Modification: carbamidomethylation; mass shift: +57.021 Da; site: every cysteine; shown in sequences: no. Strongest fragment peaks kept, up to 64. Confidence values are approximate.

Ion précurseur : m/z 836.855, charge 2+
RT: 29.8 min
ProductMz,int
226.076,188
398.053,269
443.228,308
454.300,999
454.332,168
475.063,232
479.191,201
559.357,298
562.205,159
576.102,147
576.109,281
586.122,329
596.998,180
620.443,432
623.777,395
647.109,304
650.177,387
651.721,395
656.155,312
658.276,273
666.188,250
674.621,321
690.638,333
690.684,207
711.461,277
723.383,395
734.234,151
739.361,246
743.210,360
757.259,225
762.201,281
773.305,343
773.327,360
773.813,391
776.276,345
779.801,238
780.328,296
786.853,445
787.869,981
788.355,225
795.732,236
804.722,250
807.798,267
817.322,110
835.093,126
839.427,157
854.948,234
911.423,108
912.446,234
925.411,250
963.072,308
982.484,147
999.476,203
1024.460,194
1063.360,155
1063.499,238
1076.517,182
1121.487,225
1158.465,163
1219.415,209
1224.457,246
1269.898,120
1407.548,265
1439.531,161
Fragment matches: 454.300 [y4], 911.423 [y7 +EFT[+79.9663]], 982.484 [y8 +A], 1407.548 [y11 +S[+79.9663]EE], 562.205 [b4], 1219.415 [b9], 658.276 [b11-H3PO4 2+], 787.869 [prec-H3PO4 2+]
Sequence: KHS[+79.9663]EEAEFT[+79.9663]PPLK (99%)
Modified residues: phosphorylation on S3 and phosphorylation on T9
Molecular formula: C68H107N17O28P2
Monoisotopic mass: 1671.6947 Da
Intensity explained: 18%
Bond coverage: 5 of 12
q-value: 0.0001
Protein match: DNA-directed RNA polymerase I subunit RPA43 (POLR1F, Q3B726)
Protein positions: 314-326
Organism: Homo sapiens
Measured neutral mass: 1671.695 Da
Order not fixed by the main ion series: K1-H2, S3-E4, E7-T9, P10-K13

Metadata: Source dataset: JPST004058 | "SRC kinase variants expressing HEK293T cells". The specimen is from Homo sapiens. Sample details: strain: HEK293T; material: cell lysate; extract: TiO2 phosphopeptide enrichment; genotype: GFP only (control). Digestion: trypsin.